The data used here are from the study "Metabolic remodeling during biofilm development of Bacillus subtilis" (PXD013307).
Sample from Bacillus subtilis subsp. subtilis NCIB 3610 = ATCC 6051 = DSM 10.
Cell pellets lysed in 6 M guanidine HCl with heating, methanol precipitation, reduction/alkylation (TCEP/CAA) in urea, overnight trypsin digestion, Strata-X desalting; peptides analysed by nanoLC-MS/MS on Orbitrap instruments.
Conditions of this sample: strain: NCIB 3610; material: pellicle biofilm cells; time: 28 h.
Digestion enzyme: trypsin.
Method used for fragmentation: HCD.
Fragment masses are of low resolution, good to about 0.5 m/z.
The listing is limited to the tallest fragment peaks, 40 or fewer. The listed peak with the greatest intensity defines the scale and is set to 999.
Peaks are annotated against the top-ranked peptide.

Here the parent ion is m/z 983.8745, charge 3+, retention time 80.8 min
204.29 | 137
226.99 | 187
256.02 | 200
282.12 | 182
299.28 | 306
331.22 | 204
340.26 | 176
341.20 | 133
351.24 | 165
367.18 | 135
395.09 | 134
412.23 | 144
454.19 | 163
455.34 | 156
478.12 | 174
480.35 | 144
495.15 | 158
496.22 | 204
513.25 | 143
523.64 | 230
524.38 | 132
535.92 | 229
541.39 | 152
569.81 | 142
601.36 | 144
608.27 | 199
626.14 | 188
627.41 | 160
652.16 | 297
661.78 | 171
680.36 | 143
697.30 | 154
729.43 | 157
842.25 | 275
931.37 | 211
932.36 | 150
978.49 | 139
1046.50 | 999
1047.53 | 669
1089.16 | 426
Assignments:
- 351.24: y3 +FGK
- 652.16: y6 +TTV
- 1046.50: y10
- 299.28: b3 +QAV
- 412.23: b4 +I
- 513.25: b5 +T
- 626.14: b6 +I
- 697.30: b7 +A
- 931.37: y9-H2O
- 282.12: b3-NH3
- 395.09: b4-NH3
- 495.15: b5-H2O
- 496.22: b5-NH3
- 608.27: b6-H2O
- 680.36: b7-NH3
- 932.36: y9-H2O 13C
- 1047.53: y10 13C
Plausible peptides:
- QAVITIAYPEINFSQDIPALLTTVFGK [probable]
Modifications: none; Chemical formula: C138H217N31O40; Precursor mass error: +4.0 ppm; Intensity explained: 52%; Cleavages seen: 8 of 26; Protein's organism: Bacillus subtilis; Order not fixed by the main ion series: Q1-V3, Y8-I17, P18-L21, T22-V24, F25-K27